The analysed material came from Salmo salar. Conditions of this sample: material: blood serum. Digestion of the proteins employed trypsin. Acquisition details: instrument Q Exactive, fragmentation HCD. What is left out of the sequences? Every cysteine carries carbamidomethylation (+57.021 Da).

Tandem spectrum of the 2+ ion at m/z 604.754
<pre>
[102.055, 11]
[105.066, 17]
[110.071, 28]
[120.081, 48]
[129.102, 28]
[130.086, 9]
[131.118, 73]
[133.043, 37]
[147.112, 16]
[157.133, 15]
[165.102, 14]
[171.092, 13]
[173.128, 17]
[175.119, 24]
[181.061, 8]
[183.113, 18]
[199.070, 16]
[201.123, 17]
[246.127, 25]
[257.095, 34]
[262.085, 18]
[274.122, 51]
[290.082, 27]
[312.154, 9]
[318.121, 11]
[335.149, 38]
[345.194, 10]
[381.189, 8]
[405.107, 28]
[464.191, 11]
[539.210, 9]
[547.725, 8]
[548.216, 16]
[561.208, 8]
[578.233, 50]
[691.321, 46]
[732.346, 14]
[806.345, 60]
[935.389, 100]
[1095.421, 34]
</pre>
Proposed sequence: ICEDINECR
Assignment confidence: firm, 99%
Other candidates: n/a
Matched intensity: 59% | Backbone bonds with an ion: 8 of 8 | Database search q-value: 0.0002 | Protein match: Fibulin-1 (LOC106584496, A0A1S3PD14) | Residues: 381-389 | Precursor neutral mass: 1207.493 Da
Peaks accounted for: 175.119 [y1] | 335.149 [y2] | 464.191 [y3] | 578.233 [y4] | 691.321 [y5] | 806.345 [y6] | 935.389 [y7] | 1095.421 [y8] | 548.216 [y8(2+)] | 274.122 [b2] | 318.121 [y2-17] | 561.208 [y4-17] | 539.210 [y8-18(2+)] | 246.127 [a2] | 262.085 [int(CE-28)] | 290.082 [int(CE)] | 405.107 [int(CED)] | 102.055 [Imm-E] | 133.043 [Imm-C(cam)]